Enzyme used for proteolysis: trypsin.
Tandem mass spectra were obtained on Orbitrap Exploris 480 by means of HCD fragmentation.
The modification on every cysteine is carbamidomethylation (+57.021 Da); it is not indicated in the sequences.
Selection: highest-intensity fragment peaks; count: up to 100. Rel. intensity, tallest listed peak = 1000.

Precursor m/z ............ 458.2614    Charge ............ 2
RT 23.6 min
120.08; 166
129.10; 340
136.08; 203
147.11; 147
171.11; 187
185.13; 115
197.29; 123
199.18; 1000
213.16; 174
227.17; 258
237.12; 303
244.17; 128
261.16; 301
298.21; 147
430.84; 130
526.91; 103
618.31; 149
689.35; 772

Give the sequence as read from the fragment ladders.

Converting the precursor at m/z 458.2614 (2+) to neutral mass gives 914.508 Da.

y series, C-terminal end first, starting from the mass of water plus a proton (19.018):
y1 147.11: +128.09 = K
y2 261.16: +114.05 = N
y ion 618.31: +357.15 = unidentified residues
y ion 689.35: +71.04 = A
Final y -> MH+: 226.17 = perhaps L/I + L/I

The b ladder begins at 1.007 (a proton) and is read from the N-terminus:
b2 227.17: +226.16 = perhaps L/I + L/I
b3 298.21: +71.04 = A

That gives {226.16}A{357.15}NK; these steps do not settle the rest.

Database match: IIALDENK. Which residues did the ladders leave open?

226.16: II, 226.168 by calculation
357.15: LDE, 357.154 by calculation
The whole peptide comes to 914.507 Da, against 914.508 measured.

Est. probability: 98%
Fragment assignments:
147.11  y1
261.16  y2
618.31  y5
689.35  y6
227.17  b2
298.21  b3
129.10  y1-H2O
199.18  a2
185.13  IA internal